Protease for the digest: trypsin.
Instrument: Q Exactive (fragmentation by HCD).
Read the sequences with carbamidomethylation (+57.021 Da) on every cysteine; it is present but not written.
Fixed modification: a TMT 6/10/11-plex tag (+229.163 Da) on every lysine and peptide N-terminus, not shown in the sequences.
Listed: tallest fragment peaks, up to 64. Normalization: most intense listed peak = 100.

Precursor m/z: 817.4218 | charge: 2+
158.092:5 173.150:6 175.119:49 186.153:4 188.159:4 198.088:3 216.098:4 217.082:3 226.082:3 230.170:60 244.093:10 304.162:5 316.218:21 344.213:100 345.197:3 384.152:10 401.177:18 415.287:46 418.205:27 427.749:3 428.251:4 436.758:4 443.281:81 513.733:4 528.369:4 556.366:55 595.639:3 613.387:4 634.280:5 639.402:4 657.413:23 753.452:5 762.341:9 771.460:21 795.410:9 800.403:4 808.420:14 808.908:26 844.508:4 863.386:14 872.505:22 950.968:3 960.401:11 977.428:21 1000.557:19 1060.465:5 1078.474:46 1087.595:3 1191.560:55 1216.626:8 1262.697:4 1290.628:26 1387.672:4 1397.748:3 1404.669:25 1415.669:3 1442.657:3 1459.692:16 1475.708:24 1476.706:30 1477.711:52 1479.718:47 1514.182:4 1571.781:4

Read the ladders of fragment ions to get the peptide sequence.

Precursor m/z 817.4218, charge 2+, neutral mass 1632.829 Da.

Beginning at water plus a proton (19.018), read the y ions from the C-terminus:
y1 175.119: +156.101 = R
y2 304.162: +129.043 = E
y3 418.205: +114.043 = N
y5 634.280: +216.075 = maybe D + T, or E + S; order not shown
y6 762.341: +128.061 = Q
y7 863.386: +101.045 = T
y8 977.428: +114.042 = N
y9 1078.474: +101.046 = T
y10 1191.560: +113.086 = L/I
y11 1290.628: +99.068 = V
The whole peptide (MH+) lies 343.21 above the last y ion, matching N with the terminal +229.16

From the N-terminus, the b series, with one proton (1.007) as its origin:
b1 344.213: +343.206 = N with the terminal +229.16
b2 443.281: +99.068 = V
b3 556.366: +113.085 = L/I
b4 657.413: +101.047 = T
b5 771.460: +114.047 = N
b6 872.505: +101.045 = T
b7 1000.557: +128.052 = Q
b8 1087.595: +87.038 = S

The complement of y 418.205 lies 129.04 from b 1087.595: E

The sequence assigned to this spectrum is NVLTNTQSENER, and its computed mass is 1632.827 Da. The steps do not tell L from I, so the letters chosen there are not shown by the ladders.

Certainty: 0.99
Assignments:
* 158.09 = y1-NH3
* 175.12 = y1
* 198.09 = int TN-H2O
* 216.10 = int TN
* 217.08 = int SE
* 226.08 = int EN-H2O
* 230.17 = tag ion
* 244.09 = int EN
* 304.16 = y2
* 316.22 = a1
* 344.21 = b1
* 401.18 = y3-NH3
* 415.29 = a2
* 418.21 = y3
* 428.25 = int VLTN
* 443.28 = b2
* 528.37 = a3
* 556.37 = b3
* 634.28 = y5
* 639.40 = b4-H2O
* 657.41 = b4
* 753.45 = b5-H2O
* 762.34 = y6
* 771.46 = b5
* 808.42 = precursor-H2O^2+
* 808.91 = precursor-NH3^2+
* 844.51 = a6
* 863.39 = y7
* 872.51 = b6
* 960.40 = y8-NH3
* 977.43 = y8
* 1000.56 = b7
* 1060.47 = y9-H2O
* 1078.47 = y9
* 1087.60 = b8
* 1191.56 = y10
* 1290.63 = y11